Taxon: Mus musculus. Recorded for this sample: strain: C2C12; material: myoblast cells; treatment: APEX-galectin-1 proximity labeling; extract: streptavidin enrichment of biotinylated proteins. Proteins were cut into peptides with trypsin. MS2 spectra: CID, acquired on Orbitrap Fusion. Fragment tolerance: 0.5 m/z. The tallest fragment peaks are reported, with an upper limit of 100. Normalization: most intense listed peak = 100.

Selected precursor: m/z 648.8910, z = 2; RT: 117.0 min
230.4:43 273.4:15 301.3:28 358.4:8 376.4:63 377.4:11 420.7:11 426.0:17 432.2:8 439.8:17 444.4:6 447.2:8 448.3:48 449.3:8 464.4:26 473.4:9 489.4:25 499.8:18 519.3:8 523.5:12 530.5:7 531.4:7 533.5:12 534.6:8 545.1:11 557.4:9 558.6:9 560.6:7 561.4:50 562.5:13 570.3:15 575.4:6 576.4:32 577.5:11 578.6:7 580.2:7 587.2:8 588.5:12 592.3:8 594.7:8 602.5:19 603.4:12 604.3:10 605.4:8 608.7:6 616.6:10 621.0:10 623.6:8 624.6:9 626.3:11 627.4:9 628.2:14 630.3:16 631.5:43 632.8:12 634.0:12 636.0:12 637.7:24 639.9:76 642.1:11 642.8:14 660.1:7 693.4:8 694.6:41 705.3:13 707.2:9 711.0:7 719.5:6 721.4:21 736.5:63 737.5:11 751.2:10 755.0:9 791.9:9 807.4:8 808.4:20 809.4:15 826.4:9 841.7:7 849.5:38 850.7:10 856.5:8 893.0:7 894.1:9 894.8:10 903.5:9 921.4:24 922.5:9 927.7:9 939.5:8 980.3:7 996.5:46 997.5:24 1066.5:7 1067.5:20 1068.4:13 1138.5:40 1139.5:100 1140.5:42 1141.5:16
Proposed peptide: [TMT6plex]-AFLC[Carbamidomethyl]SLK[TMT6plex] - confident, 99%
Formula: C54[13C]8H103N11[15N]2O14S
Share of listed intensity explained: 37%
Backbone bonds with an ion: 6 of 6
Organism: Mus musculus
Labelled peaks: 376.4 y(1)+, 489.4 y(2)+, 576.4 y(3)+, 736.5 y(4)+, 849.5 y(5)+, 996.5 y(6)+, 301.3 b(1)+, 448.3 b(2)+, 561.4 b(3)+, 721.4 b(4)+, 808.4 b(5)+, 358.4 y(1)-H2O+, 719.5 y(4)-NH3+, 903.5 b(6)-H2O+, 533.5 a(3)+, 639.9 precursor-H2O++, 377.4 y(1)+ iso1, 449.3 b(2)+ iso1, 562.5 b(3)+ iso1, 577.5 y(3)+ iso1, 737.5 y(4)+ iso1, 850.7 y(5)+ iso1, 997.5 y(6)+ iso1